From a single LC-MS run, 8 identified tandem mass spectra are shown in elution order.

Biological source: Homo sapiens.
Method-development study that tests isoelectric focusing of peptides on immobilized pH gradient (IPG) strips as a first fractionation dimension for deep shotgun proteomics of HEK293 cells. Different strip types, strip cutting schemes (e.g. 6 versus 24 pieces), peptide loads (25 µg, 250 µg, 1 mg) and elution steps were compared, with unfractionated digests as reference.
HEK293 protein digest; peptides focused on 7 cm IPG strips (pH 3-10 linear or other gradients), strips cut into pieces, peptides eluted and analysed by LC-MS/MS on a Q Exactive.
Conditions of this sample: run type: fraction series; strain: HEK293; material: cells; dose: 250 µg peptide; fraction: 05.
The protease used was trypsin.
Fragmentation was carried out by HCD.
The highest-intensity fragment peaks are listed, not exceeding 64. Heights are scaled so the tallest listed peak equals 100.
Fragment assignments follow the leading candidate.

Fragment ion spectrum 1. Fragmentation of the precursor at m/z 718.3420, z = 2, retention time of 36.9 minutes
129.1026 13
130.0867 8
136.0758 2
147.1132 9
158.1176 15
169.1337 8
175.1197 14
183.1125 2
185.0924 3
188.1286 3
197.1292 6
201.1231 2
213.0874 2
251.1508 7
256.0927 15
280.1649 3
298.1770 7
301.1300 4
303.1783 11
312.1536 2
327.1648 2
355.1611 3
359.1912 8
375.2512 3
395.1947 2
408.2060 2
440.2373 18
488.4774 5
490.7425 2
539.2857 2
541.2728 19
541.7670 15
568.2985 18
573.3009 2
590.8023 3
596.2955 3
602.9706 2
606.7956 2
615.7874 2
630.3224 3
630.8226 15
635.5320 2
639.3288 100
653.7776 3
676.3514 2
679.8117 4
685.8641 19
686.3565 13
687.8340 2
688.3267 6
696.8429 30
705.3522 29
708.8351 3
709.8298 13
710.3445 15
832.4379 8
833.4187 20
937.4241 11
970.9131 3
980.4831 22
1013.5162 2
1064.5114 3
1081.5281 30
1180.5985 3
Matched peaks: {"169.1337": "internal-PV-CO", "175.1197": "y1", "183.1125": "internal-VT-H2O", "197.1292": "internal-PV", "201.1231": "internal-VT", "256.0927": "b2", "280.1649": "internal-PVT-H2O", "298.1770": "internal-PVT", "303.1783": "y2", "327.1648": "a3", "355.1611": "b3", "440.2373": "y3", "490.7425": "y7++", "541.2728": "y8++", "568.2985": "y4", "573.3009": "internal-PVTFQ", "590.8023": "y9++", "630.3224": "y10-H2O++", "630.8226": "y10-NH3++", "639.3288": "y10++", "688.3267": "y5-NH3", "705.3522": "y5", "709.8298": "prec-NH3++", "833.4187": "y6", "980.4831": "y7", "1064.5114": "y8-NH3", "1081.5281": "y8", "1180.5985": "y9"}
Rank 1: (carb)-DPVTFQHQHQR - 99%

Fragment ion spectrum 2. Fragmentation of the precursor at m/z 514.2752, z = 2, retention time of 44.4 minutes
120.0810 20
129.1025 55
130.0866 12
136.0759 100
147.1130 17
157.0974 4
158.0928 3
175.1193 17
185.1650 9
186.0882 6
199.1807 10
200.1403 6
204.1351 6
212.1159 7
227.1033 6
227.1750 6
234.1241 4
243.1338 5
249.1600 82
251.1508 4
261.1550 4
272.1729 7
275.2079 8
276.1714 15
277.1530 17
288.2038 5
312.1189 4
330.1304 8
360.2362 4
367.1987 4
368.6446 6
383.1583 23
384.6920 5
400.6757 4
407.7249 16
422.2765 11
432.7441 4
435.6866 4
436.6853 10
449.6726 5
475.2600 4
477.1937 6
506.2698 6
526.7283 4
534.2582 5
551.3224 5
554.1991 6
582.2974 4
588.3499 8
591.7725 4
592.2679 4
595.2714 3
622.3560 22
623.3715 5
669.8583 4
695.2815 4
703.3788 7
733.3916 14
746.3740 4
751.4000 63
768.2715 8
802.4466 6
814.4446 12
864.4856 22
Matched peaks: {"120.0810": "Imm-F", "129.1025": "y1-H2O", "130.0866": "y1-NH3", "136.0759": "Imm-Y", "147.1130": "y1", "243.1338": "internal-LE", "249.1600": "a2", "275.2079": "y2", "276.1714": "internal-FK", "277.1530": "b2", "312.1189": "internal-EAE-H2O", "330.1304": "internal-EAE", "367.1987": "y6-H2O++", "422.2765": "y3", "432.7441": "y7++", "551.3224": "y4", "622.3560": "y5", "733.3916": "y6-H2O", "751.4000": "y6", "864.4856": "y7"}
Rank 1: YLEAEFKK - 99%

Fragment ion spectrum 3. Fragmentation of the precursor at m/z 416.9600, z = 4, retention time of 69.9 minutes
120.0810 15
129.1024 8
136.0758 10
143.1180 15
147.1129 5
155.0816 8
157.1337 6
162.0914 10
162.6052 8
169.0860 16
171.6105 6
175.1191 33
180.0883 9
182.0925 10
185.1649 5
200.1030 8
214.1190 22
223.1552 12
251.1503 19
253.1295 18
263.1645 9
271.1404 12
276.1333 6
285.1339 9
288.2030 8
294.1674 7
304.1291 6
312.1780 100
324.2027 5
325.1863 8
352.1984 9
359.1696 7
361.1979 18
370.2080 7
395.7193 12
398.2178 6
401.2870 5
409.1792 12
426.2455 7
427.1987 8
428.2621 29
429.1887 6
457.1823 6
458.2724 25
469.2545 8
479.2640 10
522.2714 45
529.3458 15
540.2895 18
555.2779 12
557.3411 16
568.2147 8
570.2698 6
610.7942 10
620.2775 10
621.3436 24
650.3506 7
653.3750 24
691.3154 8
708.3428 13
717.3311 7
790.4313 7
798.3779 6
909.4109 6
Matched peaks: {"120.0810": "Imm-F", "175.1191": "y1", "182.0925": "b2-H2O", "200.1030": "b2", "223.1552": "internal-HL-CO", "251.1503": "internal-HL", "253.1295": "b3-H2O", "271.1404": "b3", "285.1339": "internal-FH", "294.1674": "y2-H2O", "312.1780": "y2", "352.1984": "b4-H2O", "370.2080": "b4", "395.7193": "y6++", "398.2178": "internal-FHL", "457.1823": "internal-GDFH", "469.2545": "y7++", "479.2640": "internal-HLLD", "540.2895": "y4", "555.2779": "y9++", "610.7942": "y10-H2O++", "653.3750": "y5", "790.4313": "y6"}
Rank 1: QAAVGQ(deam)GDFHLLDHR - 95%

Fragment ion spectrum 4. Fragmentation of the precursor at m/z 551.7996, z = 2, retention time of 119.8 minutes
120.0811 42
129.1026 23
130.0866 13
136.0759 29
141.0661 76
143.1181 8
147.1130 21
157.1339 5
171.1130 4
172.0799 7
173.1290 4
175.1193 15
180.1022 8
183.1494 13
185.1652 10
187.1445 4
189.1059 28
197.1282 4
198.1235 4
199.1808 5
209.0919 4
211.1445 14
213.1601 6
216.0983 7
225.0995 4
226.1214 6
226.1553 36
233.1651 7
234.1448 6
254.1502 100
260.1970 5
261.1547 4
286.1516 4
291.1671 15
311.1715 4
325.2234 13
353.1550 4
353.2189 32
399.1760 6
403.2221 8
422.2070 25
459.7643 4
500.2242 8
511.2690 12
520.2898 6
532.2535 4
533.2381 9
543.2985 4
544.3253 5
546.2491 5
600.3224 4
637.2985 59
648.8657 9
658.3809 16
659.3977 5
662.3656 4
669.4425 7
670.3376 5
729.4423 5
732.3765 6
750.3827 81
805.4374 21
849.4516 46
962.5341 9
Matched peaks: {"129.1026": "y1-H2O", "130.0866": "y1-NH3", "141.0661": "b1", "147.1130": "y1", "185.1652": "internal-LV-CO", "213.1601": "internal-LV", "216.0983": "internal-SQ", "226.1553": "a2", "234.1448": "y2", "254.1502": "b2", "291.1671": "y3", "325.2234": "a3", "353.2189": "b3", "422.2070": "y4", "532.2535": "y5-H2O", "533.2381": "y5-NH3", "637.2985": "y6", "732.3765": "y7-H2O", "750.3827": "y7", "849.4516": "y8", "962.5341": "y9"}
Rank 1: (carb)-PLVISQMGSK - 99%

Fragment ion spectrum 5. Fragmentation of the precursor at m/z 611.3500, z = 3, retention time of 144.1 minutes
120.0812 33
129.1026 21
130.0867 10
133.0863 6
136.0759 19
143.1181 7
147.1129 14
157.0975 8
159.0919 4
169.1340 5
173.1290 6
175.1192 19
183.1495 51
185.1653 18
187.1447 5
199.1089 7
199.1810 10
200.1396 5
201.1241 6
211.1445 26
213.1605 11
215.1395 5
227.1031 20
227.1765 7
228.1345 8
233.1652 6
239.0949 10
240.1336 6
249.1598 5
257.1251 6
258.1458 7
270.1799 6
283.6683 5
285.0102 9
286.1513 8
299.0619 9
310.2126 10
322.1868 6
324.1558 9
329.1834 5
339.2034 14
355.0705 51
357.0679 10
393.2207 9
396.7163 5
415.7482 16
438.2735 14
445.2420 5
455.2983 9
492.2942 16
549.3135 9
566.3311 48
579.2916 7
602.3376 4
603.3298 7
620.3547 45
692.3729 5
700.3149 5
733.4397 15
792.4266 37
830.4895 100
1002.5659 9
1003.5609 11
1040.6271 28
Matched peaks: {"120.0812": "Imm-F", "175.1192": "y1", "183.1495": "a2", "185.1653": "internal-LV-CO", "199.1089": "internal-PE-CO", "200.1396": "internal-VQ-CO", "211.1445": "b2", "213.1605": "internal-LV", "227.1031": "internal-PE", "228.1345": "internal-VQ", "257.1251": "internal-QQ", "310.2126": "b3", "322.1868": "y2", "324.1558": "internal-PEP", "339.2034": "internal-PIQ", "393.2207": "y3", "415.7482": "y7++", "438.2735": "b4", "492.2942": "y4", "566.3311": "b5", "603.3298": "y5-NH3", "620.3547": "y5", "733.4397": "y6", "792.4266": "b7", "830.4895": "y7", "1002.5659": "b9", "1003.5609": "b9 M+1", "1040.6271": "y9"}
Rank 1: PLVQQPEPLPIQVAFR - 99%

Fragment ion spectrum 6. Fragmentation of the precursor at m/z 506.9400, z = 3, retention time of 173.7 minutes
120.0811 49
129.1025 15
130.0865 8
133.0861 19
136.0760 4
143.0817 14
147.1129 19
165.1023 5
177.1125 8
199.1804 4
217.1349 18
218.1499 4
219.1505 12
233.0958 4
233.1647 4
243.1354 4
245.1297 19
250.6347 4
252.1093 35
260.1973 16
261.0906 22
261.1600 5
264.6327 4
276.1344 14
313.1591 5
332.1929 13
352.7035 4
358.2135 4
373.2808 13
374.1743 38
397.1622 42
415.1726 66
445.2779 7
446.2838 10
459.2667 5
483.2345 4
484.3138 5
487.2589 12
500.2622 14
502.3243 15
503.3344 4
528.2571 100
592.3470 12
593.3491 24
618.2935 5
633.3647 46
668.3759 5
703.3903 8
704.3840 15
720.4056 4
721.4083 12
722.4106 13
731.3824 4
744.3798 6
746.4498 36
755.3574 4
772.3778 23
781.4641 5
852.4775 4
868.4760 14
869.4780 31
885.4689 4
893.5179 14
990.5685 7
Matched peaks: {"120.0811": "Imm-F", "129.1025": "y1-H2O", "130.0865": "y1-NH3", "136.0760": "Imm-Y", "147.1129": "y1", "217.1349": "internal-PF-CO", "233.0958": "internal-ME-CO", "233.1647": "internal-FI-CO", "243.1354": "internal-EL", "245.1297": "internal-PF", "252.1093": "b2", "260.1973": "y2", "261.0906": "internal-ME", "261.1600": "internal-FI", "264.6327": "b4++", "313.1591": "b5++", "358.2135": "internal-LPF", "373.2808": "y3", "374.1743": "internal-IME", "397.1622": "b3-H2O", "415.1726": "b3", "484.3138": "y4-H2O", "487.2589": "internal-IMEL", "500.2622": "a4", "502.3243": "y4", "528.2571": "b4", "618.2935": "internal-PFIME", "633.3647": "y5", "731.3824": "internal-PFIMEL", "744.3798": "a6", "746.4498": "y6", "755.3574": "b6-NH3", "772.3778": "b6", "885.4689": "b7", "893.5179": "y7", "990.5685": "y8"}
Rank 1: HNYLPFIMELLK with an M+1 precursor - 90%

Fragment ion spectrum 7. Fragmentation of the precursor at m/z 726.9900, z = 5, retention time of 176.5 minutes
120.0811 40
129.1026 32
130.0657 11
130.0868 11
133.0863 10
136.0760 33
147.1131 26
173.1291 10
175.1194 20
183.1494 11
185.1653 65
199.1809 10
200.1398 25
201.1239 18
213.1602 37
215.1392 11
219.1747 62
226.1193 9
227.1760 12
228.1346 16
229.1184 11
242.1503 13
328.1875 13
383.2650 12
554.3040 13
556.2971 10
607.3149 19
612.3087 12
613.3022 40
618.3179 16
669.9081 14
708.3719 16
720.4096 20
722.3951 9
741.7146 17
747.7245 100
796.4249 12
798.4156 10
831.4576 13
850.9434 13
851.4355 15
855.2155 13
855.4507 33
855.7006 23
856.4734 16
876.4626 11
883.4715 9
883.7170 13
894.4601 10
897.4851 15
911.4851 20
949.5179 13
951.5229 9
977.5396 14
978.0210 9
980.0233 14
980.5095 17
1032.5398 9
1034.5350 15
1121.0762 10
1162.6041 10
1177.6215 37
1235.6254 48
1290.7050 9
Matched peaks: {"136.0760": "Imm-Y", "175.1194": "y1", "185.1653": "a2", "213.1602": "b2", "228.1346": "internal-GAV", "328.1875": "b3", "554.3040": "y4", "747.7245": "y20+++", "796.4249": "y6", "897.4851": "y7", "911.4851": "y16++", "980.0233": "y17++", "1034.5350": "y8", "1121.0762": "y20++", "1162.6041": "y9", "1177.6215": "y31+++"}
Rank 1: VLDILQHIQTLDPGQHGAVGYLVQHTLEHIER with an M+1 precursor - 90%

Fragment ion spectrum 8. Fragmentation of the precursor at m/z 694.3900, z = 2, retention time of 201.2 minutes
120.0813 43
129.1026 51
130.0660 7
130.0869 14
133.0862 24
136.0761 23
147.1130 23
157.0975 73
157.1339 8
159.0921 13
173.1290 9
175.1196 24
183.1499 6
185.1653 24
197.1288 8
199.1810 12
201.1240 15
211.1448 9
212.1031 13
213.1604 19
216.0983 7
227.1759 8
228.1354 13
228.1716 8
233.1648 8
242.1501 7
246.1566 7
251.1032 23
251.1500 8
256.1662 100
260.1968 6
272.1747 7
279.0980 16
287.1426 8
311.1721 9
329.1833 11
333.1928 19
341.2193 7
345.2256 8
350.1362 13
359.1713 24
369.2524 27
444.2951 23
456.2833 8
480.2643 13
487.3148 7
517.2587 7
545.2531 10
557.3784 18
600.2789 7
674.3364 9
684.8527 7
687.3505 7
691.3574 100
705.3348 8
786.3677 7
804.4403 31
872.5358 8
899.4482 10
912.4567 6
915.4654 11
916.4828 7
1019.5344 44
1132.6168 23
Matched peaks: {"120.0813": "Imm-F", "129.1026": "a1", "130.0869": "y1-NH3", "147.1130": "y1", "157.0975": "b1", "159.0921": "Imm-W", "173.1290": "internal-LS-CO", "183.1499": "internal-LP-CO", "185.1653": "internal-VL-CO", "201.1240": "internal-LS", "211.1448": "internal-LP", "212.1031": "internal-PN", "213.1604": "internal-VL", "216.0983": "internal-SQ", "228.1716": "a2", "242.1501": "internal-QL", "256.1662": "b2", "311.1721": "internal-LSQ-H2O", "329.1833": "internal-LSQ", "333.1928": "y2", "359.1713": "internal-PNF", "369.2524": "b3", "456.2833": "b4", "480.2643": "y3", "545.2531": "internal-PNFW", "674.3364": "y5-NH3", "691.3574": "y5", "804.4403": "y6", "1019.5344": "y8", "1132.6168": "y9"}
Rank 1: (carb)-LVLSQLPNFWK - 99%